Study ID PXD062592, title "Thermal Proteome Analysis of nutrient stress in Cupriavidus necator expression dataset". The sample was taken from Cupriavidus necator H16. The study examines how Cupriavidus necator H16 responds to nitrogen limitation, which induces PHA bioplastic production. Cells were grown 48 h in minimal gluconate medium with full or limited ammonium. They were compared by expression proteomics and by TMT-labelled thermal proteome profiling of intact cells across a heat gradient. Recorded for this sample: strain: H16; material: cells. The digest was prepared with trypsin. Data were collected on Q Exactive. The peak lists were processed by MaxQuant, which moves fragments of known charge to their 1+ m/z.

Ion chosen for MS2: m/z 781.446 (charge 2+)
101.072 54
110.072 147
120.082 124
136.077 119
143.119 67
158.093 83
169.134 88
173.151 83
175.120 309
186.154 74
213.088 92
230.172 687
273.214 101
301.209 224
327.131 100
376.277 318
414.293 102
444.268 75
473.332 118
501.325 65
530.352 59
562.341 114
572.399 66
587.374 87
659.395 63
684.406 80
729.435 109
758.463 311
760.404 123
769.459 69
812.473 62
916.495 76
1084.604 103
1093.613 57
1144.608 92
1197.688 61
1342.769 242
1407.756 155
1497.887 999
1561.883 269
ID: (tmt)-AISVEMP(ox)TTLVR
Estimated confidence: tentative
Close rivals: (tmt)-AISVEM(ox)PTTLVR (speculative)
The doubt is over which residue is modified.
Neutral mass: 1560.877 Da
Fragment ions (top candidate): 158.093 = y1-NH3, 175.120 = y1, 230.172 = intact tag, 273.214 = a1, 301.209 = b1, 414.293 = b2, 473.332 = a3, 501.325 = b3, 684.406 = y6-H2O, 729.435 = b5, 1561.883 = p